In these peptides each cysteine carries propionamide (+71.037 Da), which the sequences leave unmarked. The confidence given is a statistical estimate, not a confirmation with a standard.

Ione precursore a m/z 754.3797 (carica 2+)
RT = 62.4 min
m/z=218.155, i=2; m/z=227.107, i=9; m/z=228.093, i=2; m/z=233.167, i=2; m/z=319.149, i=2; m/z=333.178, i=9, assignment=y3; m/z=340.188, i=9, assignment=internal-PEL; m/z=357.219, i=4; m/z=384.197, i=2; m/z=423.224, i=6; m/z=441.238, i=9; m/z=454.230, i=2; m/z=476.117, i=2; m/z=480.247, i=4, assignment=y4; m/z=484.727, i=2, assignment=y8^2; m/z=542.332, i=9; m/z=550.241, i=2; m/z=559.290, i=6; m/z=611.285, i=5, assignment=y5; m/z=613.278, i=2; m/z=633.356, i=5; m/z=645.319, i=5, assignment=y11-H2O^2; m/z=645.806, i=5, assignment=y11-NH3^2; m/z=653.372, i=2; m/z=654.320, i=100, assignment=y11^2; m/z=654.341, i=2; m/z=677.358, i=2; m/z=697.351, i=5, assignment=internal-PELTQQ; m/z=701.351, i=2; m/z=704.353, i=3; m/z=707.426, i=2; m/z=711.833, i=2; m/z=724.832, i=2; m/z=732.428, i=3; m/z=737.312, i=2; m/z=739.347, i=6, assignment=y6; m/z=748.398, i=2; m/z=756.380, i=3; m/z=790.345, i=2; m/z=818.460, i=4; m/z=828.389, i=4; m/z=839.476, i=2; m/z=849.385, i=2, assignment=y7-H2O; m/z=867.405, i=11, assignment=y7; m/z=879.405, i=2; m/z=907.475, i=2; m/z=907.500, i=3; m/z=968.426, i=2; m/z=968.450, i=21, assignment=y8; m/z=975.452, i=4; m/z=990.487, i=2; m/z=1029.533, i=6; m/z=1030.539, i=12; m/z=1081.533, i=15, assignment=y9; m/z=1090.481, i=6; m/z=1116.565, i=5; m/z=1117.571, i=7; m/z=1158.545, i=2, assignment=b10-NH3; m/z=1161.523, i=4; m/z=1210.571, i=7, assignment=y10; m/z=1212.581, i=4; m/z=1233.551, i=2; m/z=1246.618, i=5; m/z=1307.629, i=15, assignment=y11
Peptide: TVPELTQQMFDAK
Assignment confidence: firm, 99%
Chemical formula: C66H106N16O22S; Monoisotopic mass: 1506.7388 Da; Precursor mass error: +4.0 ppm; Bond coverage: 9 of 12; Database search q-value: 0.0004; Measured neutral mass: 1506.745 Da; Cleavage: one end was not made by the enzyme; Order not fixed by the main ion series: T1-V2, D11-K13

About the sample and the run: The sample was taken from Homo sapiens. Digestion protease: trypsin. Measured on timsTOF Pro.